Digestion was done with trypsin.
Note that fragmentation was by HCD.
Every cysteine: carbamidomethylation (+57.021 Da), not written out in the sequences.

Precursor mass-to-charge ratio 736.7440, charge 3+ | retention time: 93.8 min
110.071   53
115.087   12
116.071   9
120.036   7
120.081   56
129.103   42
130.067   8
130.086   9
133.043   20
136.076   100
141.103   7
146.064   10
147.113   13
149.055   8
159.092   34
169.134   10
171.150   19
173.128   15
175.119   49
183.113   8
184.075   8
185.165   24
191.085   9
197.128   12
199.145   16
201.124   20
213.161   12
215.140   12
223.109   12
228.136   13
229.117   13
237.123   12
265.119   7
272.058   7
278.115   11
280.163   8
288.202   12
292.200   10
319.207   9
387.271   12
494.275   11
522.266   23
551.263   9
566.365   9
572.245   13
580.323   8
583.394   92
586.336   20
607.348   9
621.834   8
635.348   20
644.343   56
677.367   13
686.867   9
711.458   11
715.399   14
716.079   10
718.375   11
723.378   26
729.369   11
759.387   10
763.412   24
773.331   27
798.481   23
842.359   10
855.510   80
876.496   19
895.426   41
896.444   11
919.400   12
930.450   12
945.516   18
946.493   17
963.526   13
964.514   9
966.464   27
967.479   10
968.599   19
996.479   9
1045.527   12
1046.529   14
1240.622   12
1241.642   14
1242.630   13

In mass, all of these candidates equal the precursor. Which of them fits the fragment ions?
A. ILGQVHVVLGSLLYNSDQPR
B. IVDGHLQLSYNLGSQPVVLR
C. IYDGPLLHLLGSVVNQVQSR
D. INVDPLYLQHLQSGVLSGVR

Answer: B
Ion types: b and y; matched: 1 for A, 17 for B, 1 for C and 2 for D.

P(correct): 0.99
Fragment assignments:
110.07,imm H
136.08,imm Y
169.13,int PV-CO
171.15,int VV-CO
173.13,int LS-CO
175.12,y1
183.11,int LS-H2O
185.17,a2
197.13,int PV
199.15,int VV
201.12,int LS
213.16,b2
228.14,int NL
278.12,int YN
288.20,y2
292.20,y5++
387.27,y3
494.28,a5
522.27,b5
566.37,y5-NH3
583.39,y5
635.35,b6
677.37,b12++
711.46,y6
763.41,b7
798.48,y7
855.51,y8
876.50,b8
945.52,b9-H2O
946.49,b9-NH3
963.53,b9
968.60,y9
1240.62,b11